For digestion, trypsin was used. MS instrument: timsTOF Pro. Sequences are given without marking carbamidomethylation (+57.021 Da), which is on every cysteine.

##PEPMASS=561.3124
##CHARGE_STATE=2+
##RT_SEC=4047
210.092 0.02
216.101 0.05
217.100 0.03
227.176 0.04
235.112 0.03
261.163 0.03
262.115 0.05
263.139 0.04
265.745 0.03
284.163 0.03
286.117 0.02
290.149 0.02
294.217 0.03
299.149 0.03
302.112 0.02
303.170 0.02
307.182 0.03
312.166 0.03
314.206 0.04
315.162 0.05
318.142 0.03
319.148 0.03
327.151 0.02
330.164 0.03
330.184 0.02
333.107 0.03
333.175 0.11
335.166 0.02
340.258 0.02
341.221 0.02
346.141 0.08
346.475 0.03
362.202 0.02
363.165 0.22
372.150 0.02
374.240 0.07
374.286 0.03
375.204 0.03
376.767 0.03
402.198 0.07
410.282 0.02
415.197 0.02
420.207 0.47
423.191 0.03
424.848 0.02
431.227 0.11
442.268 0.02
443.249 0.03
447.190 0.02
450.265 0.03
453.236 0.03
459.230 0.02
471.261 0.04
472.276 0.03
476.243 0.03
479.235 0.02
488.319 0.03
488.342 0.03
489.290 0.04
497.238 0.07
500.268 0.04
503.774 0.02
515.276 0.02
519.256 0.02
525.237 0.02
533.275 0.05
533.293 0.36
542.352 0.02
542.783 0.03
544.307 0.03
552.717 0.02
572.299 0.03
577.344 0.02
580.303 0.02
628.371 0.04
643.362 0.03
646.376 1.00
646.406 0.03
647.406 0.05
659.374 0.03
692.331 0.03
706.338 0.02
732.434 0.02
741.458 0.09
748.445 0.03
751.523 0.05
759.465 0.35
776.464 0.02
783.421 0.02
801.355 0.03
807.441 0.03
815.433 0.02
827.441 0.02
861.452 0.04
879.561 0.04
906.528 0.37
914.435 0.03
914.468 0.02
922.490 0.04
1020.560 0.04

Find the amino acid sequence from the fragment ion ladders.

For precursor m/z 561.3124 and charge 2+: neutral mass 1120.610 Da.

y series read C-terminus first; origin at water plus a proton (19.018):
y 333.175: +314.157 = a gap, perhaps K + W, or Q + W
y 420.207: +87.032 = S
y 533.293: +113.086 = L/I
y 646.376: +113.083 = L/I
y 759.465: +113.089 = L/I
y 906.528: +147.063 = F
y 1020.560: +114.032 = N
From the final y ion to the whole peptide (MH+): 101.06 = T

We read the b series from the N-terminus, starting from a proton (1.007):
b2 216.101: +215.094 = a gap, perhaps N + T, or Q + S
b3 363.165: +147.064 = F
b4 476.243: +113.078 = L/I

Reading, N- to C-terminus: TNFLLLS[314.157 Da] (unresolved stretches are given as masses). L is written for L/I.

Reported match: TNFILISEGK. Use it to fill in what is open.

314.157 Da is EGK, whose residues add up to 314.159.
Whole peptide: calculated 1120.613 Da, measured 1120.610.

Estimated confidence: very strong, 99%
Peak annotations:
mz,ion
216.101,b2
227.176,int. IL
314.206,int. LIS
315.162,y3-H2O
330.164,int. ISE
333.175,y3
335.166,a3
340.258,int. ILI
346.141,b3-NH3
363.165,b3
375.204,int. NFI
402.198,y4-H2O
420.207,y4
443.249,int. LISE
459.230,b4-NH3
476.243,b4
515.276,y5-H2O
533.293,y5
572.299,b5-NH3
628.371,y6-H2O
646.376,y6
741.458,y7-H2O
759.465,y7
906.528,y8
1020.560,y9